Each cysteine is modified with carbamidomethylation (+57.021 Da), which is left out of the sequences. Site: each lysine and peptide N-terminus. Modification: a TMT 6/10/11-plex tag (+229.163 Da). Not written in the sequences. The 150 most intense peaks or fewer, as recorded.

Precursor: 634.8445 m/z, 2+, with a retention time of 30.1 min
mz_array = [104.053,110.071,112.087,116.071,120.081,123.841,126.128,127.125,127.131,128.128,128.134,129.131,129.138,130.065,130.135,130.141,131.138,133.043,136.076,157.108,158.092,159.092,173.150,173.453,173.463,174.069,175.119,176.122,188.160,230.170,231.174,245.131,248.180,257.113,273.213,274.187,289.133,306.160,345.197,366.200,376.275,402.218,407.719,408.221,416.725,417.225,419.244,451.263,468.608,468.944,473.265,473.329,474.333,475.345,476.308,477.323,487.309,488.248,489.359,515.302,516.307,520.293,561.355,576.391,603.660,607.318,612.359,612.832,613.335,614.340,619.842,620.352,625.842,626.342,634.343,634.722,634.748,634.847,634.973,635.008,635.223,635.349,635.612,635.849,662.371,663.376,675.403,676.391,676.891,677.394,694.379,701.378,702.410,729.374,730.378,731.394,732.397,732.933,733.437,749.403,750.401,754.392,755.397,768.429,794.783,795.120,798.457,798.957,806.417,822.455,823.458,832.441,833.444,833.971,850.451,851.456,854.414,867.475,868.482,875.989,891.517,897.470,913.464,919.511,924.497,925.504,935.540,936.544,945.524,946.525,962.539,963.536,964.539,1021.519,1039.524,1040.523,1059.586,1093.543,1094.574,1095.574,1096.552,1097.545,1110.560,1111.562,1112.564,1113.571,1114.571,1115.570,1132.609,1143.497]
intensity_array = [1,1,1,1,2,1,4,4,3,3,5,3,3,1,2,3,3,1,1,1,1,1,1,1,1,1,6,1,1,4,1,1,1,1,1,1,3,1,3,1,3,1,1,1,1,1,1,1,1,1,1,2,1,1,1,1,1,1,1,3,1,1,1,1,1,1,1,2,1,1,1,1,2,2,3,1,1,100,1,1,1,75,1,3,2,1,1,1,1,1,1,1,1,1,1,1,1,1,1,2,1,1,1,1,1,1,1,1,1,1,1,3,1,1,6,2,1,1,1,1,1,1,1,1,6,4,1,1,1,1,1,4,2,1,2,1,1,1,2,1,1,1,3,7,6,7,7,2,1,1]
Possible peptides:
1) DGLFSTIMR (99%)
Modified residues: only the fixed ones; Formula: C53[13C]4H94N13[15N]O16S; Precursor error: -4.2 ppm; Explained intensity: 56%; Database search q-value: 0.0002; From protein: Dynein axonemal heavy chain 17 (DNAH17, Q9UFH2); Protein's organism: Homo sapiens; Observed mass: 1267.674 Da
Fragment matches: Imm-M 104.053; Imm-R-NH3 112.087; Imm-F 120.081; tag reporter 126.128; tag reporter 127.125; tag reporter 127.131; tag reporter 128.128; tag reporter 128.134; tag reporter 129.131; tag reporter 129.138; tag reporter 130.135; tag reporter 130.141; tag reporter 131.138; y1-H2O 157.108; y1-NH3 158.092; y1 175.119; y1 13C 176.122; tag ion 230.170; tag ion 13C 231.174; int(IM) 245.131; y2-NH3 289.133; y2 306.160; b1 345.197; b2 402.218; y3 419.244; a3 487.309; b3 515.302; b3 13C 516.307; y4 520.293; y5 607.318; p-H2O^2 625.842; p-H2O^2 13C 626.342; p^2 634.847; b4 662.371; b4 13C 663.376; b5-H2O 731.394; b5-H2O 13C 732.397; b5 749.403; b5 13C 750.401; y6 754.392; y6 13C 755.397; a6 822.455; a6 13C 823.458; b6-H2O 832.441; b6-H2O 13C 833.444; b6 850.451; b6 13C 851.456; y7 867.475; y7 13C 868.482; y8 924.497; y8 13C 925.504; a7 935.540; a7 13C 936.544; b7-H2O 945.524; b7-H2O 13C 946.525; b7 963.536; b7 13C 964.539; b8 1094.574; b8 13C 1095.574

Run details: Species of origin: Homo sapiens. Sample conditions: material: sperm from semen; clinical group: normal. The protease here was trypsin. Spectra from Orbitrap Fusion, fragmentation method HCD.